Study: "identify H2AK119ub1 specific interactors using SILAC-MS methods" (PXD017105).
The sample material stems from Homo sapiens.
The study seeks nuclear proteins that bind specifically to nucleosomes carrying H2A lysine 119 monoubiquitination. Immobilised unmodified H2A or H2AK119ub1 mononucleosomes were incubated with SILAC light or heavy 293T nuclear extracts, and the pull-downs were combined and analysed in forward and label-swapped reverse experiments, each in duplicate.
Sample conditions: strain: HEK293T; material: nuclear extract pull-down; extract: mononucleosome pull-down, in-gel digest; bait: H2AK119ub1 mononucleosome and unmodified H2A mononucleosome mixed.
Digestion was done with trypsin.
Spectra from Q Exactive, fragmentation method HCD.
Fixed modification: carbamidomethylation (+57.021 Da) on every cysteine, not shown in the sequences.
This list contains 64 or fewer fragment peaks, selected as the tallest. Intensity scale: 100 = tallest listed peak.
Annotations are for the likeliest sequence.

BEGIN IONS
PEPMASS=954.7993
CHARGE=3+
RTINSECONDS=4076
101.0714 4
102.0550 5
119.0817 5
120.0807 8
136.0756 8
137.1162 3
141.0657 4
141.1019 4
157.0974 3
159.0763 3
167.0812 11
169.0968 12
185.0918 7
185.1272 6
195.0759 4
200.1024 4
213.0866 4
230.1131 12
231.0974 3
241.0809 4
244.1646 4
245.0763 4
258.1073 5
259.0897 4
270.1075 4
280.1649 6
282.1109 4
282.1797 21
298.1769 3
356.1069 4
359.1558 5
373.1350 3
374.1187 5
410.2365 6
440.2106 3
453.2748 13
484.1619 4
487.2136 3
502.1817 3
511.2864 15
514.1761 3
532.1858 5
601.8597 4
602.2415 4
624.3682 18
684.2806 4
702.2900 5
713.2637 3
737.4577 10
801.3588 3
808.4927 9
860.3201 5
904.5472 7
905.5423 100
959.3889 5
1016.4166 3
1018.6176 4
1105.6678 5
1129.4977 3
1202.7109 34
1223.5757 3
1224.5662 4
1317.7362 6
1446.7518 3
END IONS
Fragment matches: 185.1272: y1, 282.1797: y2, 410.2365: y3, 511.2864: y4, 624.3682: y5, 737.4577: y6, 808.4927: y7, 905.5423: y8, 453.2748: y8++, 1018.6176: y9, 1105.6678: y10, 1202.7109: y11, 601.8597: y11++, 1317.7362: y12, 230.1131: b2, 359.1558: b3, 487.2136: b4, 602.2415: b5, 860.3201: b7, 959.3889: b8, 1016.4166: b9, 1129.4977: b10, 213.0866: b2-NH3, 141.0657: GT-H2O internal, 141.1019: PA-CO internal, 157.0974: VG internal, 159.0763: GT internal, 167.0812: PS-H2O internal, 169.0968: PA internal, 185.0918: PS internal, 231.0974: TE internal, 241.0809: EE-H2O internal, 245.0763: DE internal, 258.1073: QE internal, 259.0897: EE internal, 280.1649: PSL-H2O internal, 298.1769: PSL internal, 356.1069: DEE-H2O internal, 373.1350: EQD internal, 374.1187: DEE internal, 101.0714: immonium Q, 102.0550: immonium E
Best candidate: TQEQDEEVGLGTEEDPSLPALLTQPR(+10.01)
P(correct): 99%
Modified residues: a heavy SILAC label on R26
Elemental formula: C114[13C]6H194N28[15N]4O48
Error: -1.6 ppm
Backbone bonds with an ion: 20 of 25
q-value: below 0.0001
Protein: DNA-directed RNA polymerase I subunit RPA1 (POLR1A, O95602)
Location: 1459-1484
Observed mass: 2861.376 Da